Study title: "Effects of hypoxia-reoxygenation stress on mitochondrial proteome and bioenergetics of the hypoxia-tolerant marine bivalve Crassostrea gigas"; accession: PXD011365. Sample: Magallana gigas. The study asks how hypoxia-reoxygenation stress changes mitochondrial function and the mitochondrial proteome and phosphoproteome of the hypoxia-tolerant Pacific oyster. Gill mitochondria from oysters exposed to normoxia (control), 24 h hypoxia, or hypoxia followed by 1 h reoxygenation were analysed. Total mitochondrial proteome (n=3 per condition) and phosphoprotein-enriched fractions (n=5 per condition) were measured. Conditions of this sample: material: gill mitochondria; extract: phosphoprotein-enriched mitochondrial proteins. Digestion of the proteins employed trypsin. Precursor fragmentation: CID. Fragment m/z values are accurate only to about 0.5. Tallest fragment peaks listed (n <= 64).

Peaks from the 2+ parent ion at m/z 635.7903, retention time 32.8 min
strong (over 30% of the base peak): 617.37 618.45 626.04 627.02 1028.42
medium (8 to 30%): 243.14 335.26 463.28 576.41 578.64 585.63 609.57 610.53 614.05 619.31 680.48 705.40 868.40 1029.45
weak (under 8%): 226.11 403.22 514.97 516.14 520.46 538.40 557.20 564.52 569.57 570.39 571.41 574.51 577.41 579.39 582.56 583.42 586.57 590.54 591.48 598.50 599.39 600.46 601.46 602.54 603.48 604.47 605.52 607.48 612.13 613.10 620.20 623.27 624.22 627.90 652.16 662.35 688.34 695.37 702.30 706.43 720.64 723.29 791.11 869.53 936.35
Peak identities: 335.26 [y3]; 463.28 [y4]; 576.41 [y5]; 705.40 [y6]; 868.40 [y7]; 1028.42 [y8]; 243.14 [b2]; 403.22 [b3]; 695.37 [b5]; 936.35 [b7]; 688.34 [y6-NH3]; 226.11 [b2-NH3]; 627.02 [p-H2O 2+]; 577.41 [y5 iso1]; 706.43 [y6 iso1]; 869.53 [y7 iso1]; 1029.45 [y8 iso1]
First choice: NQC(+57.02)YELQSTK (0.99)
PTMs: carbamidomethylation on C3; Molecular formula: C52H83N15O20S; Precursor mass error: +0.1 ppm; Explained intensity: 35%; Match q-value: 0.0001; Neutral mass: 1269.566 Da; Stretches of unproven order: N1-Q2, S8-K10